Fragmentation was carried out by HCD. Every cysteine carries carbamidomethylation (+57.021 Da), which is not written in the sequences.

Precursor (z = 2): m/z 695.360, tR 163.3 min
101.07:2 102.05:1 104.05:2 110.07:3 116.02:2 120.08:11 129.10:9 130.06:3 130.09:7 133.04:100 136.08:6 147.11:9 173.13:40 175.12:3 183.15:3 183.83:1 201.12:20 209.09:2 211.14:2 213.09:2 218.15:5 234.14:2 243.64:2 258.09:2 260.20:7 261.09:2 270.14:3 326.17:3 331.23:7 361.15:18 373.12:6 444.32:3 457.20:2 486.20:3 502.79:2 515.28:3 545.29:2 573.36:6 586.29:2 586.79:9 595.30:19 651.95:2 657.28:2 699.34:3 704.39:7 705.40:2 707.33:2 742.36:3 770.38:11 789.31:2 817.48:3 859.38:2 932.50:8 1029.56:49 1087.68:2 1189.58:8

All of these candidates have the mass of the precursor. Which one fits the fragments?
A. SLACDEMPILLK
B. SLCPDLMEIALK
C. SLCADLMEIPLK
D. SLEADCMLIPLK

(B)
Matched b and y ions by option: 5 for A, 14 for B, 8 for C and 5 for D.

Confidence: very high
Explained peaks:
102.05	Imm-E
104.05	Imm-M
129.10	y1-H2O
130.09	y1-NH3
133.04	Imm-C(cam)
147.11	y1
173.13	a2
201.12	b2
213.09	internal-PD
258.09	internal-CP
260.20	y2
261.09	internal-ME
326.17	internal-PDL
331.23	y3
361.15	b3
373.12	internal-CPD
444.32	y4
486.20	internal-LCPD
515.28	y9^2
573.36	y5
586.29	y10-H2O^2
586.79	y10-NH3^2
595.30	y10^2
699.34	internal-PDLMEI
704.39	y6
817.48	y7
932.50	y8
1029.56	y9
1189.58	y10